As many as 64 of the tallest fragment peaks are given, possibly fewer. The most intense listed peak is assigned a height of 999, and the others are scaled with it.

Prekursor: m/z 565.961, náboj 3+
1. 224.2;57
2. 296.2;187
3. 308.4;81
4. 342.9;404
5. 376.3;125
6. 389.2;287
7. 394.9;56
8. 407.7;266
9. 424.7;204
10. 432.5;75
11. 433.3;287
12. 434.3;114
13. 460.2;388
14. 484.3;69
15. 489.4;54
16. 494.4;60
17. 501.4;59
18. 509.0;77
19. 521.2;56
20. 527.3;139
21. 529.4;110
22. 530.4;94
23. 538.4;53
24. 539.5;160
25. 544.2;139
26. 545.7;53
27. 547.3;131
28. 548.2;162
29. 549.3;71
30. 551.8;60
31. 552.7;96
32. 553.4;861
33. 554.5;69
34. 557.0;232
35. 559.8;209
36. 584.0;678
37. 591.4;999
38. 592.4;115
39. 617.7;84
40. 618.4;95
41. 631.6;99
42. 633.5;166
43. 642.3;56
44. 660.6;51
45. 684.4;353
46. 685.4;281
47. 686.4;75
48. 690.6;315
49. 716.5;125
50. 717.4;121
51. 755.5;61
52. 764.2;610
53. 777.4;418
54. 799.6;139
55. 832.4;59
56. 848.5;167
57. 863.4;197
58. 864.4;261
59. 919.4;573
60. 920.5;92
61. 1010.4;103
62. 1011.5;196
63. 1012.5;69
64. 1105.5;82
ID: (+229.16)-GFDLDAAWPTFAR, 99%
Modified residues: a TMT 6/10/11-plex tag on the N-terminus
Molecular formula: C77[13C]4H115N18[15N]O21
Calculated monoisotopic mass: 1694.8619 Da
Intensity explained: 37%
Source protein: FYVE and coiled-coil domain-containing protein 1 (FYCO1, Q9BQS8)
Position in protein: 168-180
Organism: Homo sapiens
Peak assignments: 296.2 -> y5 2+, 376.3 -> y3-NH3, 389.2 -> y6 2+, 424.7 -> y7 2+ or b6 2+, 460.2 -> y8 2+ or b7 2+, 494.4 -> y4, 549.3 -> b3, 553.4 -> b8 2+, 591.4 -> y5, 592.4 -> y5 isotope, 777.4 -> y6 or b5, 848.5 -> y7 or b6, 919.4 -> y8 or b7, 1105.5 -> b8

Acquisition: The sample was prepared from Homo sapiens. Sample conditions: fraction: 17. The protease used was trypsin. Instrument: Orbitrap Fusion Lumos (fragmentation by CID). Expect fragment mass errors of up to 0.5 m/z.